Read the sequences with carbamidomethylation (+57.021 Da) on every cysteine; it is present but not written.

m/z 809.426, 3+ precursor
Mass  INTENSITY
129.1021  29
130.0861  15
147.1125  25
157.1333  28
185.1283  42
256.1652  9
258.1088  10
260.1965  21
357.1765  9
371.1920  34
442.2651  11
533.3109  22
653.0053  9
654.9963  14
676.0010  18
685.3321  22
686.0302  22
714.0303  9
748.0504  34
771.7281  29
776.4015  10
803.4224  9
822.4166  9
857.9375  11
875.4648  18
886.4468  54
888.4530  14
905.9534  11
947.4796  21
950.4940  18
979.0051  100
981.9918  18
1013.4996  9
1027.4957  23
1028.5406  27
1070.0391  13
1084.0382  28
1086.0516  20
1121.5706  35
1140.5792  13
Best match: LAADVGKGAAQREFHGLGDCIIK
Assignment confidence: very high
Elemental formula: C105H172N32O32S
Intensity explained: 80%
Cleavages seen: 14 of 22
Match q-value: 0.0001
Protein match: ADP/ATP translocase 1 (SLC25A4, P12235)
Position in protein: 141-163
Protein's organism: Homo sapiens
Precursor neutral mass: 2425.256 Da
Residues the ladder does not order: A10-H15, G16-D19
Labelled peaks: y_18²⁺ (979.0051); y_16²⁺ (886.4468); b_2 (185.1283); y_21²⁺ (1121.5706); b_4 (371.1920); y_21³⁺ (748.0504); y_22³⁺ (771.7281); y_1-H2O (129.1021); a_2 (157.1333); b_21²⁺ (1084.0382); y_19²⁺ (1028.5406); y_1 (147.1125); b_20²⁺ (1027.4957); y_4 (533.3109); b_19²⁺ (947.4796); y_2 (260.1965); y_20²⁺ (1086.0516); y_17²⁺ (950.4940); y_8 (875.4648); y_1-NH3 (130.0861); b_22²⁺ (1140.5792); y_15²⁺ (857.9375); internal-AAD (258.1088); b_15²⁺ (776.4015); y_14²⁺ (822.4166); p-H2O³⁺ (803.4224); b_3 (256.1652); internal-AADV (357.1765)

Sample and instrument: Source species: Homo sapiens. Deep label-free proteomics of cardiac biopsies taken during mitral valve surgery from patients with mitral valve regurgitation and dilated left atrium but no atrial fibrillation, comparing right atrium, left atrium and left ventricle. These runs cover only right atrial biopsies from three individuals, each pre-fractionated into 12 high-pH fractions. Conditions of this sample: material: right atrium biopsy; clinical group: mitral valve regurgitation; fraction: 10. The protease used was trypsin. For these measurements the instrument was Q Exactive and fragmentation was done by HCD.